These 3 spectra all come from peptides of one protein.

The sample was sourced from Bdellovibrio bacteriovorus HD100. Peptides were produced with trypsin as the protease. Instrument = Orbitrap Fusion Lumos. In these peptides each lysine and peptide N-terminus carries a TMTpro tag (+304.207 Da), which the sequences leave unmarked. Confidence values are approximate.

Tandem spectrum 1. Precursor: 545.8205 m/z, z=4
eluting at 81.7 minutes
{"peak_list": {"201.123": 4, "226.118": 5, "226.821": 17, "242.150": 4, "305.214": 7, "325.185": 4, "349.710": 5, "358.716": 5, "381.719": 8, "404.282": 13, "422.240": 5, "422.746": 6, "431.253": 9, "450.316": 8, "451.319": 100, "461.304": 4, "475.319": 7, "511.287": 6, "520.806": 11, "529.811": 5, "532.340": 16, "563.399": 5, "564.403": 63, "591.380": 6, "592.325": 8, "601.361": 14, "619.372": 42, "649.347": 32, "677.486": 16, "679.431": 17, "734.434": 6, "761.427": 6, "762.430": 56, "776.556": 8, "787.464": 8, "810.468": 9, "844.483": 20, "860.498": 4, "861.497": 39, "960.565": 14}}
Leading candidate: VAGSPAGITALQMDIK
Probability correct: 0.99
Assignments:
- 451.32: y1
- 564.40: y2
- 619.37: b4
- 844.48: b7
- 679.43: y3
- 532.34: b3
- 601.36: b4-H2O
- 404.28: b1
- 810.47: y4
- 787.46: b6
- 475.32: b2
- 305.21: tag ion
- 591.38: a4
- 511.29: int(PAGITA)
- 226.12: int(PAG)
- 242.15: int(LQ)

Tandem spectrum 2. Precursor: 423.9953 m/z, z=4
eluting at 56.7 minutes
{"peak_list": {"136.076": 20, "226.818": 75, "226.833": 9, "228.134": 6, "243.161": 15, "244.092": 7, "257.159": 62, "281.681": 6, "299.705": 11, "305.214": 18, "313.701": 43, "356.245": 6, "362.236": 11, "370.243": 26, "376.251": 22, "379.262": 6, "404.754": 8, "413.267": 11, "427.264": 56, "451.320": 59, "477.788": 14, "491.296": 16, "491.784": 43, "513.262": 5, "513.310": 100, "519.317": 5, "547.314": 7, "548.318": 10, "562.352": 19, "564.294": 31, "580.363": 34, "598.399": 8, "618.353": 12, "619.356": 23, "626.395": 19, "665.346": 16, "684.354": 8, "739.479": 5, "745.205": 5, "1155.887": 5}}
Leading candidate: AHILNEMEK
Probability correct: 0.99
Assignments:
- 513.31: b2
- 257.16: b2^2
- 451.32: y1
- 427.26: b5^2
- 491.78: b6^2
- 313.70: b3^2
- 580.36: y2
- 370.24: b4^2
- 376.25: b1
- 562.35: y2-H2O
- 626.40: b3
- 305.21: tag ion
- 598.40: a3
- 244.09: int(NE)
- 281.68: y2-H2O^2
- 228.13: int(LN)
- 739.48: b4

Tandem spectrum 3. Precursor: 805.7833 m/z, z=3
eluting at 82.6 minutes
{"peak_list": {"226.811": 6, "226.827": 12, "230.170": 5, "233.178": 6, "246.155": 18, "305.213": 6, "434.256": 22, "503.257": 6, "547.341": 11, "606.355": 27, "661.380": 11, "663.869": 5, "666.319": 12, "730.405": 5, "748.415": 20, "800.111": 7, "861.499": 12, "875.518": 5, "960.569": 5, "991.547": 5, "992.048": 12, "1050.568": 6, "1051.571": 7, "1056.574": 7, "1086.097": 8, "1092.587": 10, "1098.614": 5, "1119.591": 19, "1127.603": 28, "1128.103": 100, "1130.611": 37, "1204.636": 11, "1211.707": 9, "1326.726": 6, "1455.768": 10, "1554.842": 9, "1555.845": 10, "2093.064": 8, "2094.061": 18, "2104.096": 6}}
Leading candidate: ELNSIVEDLKYQEAR
Probability correct: 0.99
Assignments:
- 606.36: y7^2
- 434.26: b1
- 748.42: b4
- 246.16: y2
- 666.32: y5
- 992.05: y14^2 iso1
- 861.50: b5
- 547.34: b2
- 1204.64: b8
- 661.38: b3
- 1555.85: y10 iso1
- 1455.77: y9
- 1554.84: y10
- 1211.71: y7
- 800.11: precursor-NH3^3
- 305.21: tag ion
- 1326.73: y8
- 503.26: y4
- 991.55: y14^2
- 663.87: y8^2
- 1098.61: y6
- 875.52: b10^2
- 960.57: b6
- 730.41: b4-H2O

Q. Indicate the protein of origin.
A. Polyribonucleotide nucleotidyltransferase (pnp, Q6MMS2).

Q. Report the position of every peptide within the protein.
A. ELNSIVEDLKYQEAR (295-309), VAGSPAGITALQMDIK (498-513), AHILNEMEK (534-542).

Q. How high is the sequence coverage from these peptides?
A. The covered part amounts to 40 of 697 residues (6%).